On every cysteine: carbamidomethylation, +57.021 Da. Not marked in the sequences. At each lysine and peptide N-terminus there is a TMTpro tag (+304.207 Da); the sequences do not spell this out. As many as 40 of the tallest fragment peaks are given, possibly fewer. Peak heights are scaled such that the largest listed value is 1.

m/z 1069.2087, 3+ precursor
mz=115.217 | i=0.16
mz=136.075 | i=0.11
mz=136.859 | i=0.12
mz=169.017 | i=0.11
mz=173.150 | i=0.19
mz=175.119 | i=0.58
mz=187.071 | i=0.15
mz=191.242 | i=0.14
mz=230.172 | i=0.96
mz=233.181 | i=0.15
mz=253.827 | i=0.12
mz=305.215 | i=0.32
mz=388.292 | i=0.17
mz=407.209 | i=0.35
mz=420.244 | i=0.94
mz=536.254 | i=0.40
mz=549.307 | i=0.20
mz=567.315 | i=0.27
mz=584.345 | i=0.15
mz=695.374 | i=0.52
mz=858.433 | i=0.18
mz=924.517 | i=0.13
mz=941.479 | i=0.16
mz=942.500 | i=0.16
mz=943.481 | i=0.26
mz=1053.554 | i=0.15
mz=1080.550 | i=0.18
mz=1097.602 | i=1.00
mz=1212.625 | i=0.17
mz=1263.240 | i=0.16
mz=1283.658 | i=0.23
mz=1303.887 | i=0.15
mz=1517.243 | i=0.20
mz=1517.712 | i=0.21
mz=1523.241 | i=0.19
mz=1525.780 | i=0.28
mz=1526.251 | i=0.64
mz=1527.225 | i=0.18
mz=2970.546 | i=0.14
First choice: DFQYNEEEMKADKEEMTR
Conf.: 99%
PTMs: only the fixed ones
Formula: C119[13C]21H220N28[15N]6O46S2
Error: +4.8 ppm
Matched intensity: 50%
Cleavages seen: 10 of 17
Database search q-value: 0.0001
Protein: V-type proton ATPase subunit C 1 (Atp6v1c1, Q9Z1G3)
Taxon: Mus musculus
Measured neutral mass: 3204.604 Da
Fragment ions:
m/z 175.119: y1+
m/z 407.209: y3+
m/z 536.254: y4+
m/z 1097.602: y6+
m/z 549.307: y6++
m/z 1212.625: y7+
m/z 1283.658: y8+
m/z 420.244: b1+
m/z 567.315: b2+
m/z 695.374: b3+
m/z 858.433: b4+
m/z 187.071: AD internal
m/z 136.075: Imm-Y
m/z 305.215: cleaved tag

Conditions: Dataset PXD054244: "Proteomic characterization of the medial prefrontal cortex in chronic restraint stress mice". The sample was taken from Mus musculus. Digestion was done with trypsin. Measured on Orbitrap Fusion Lumos.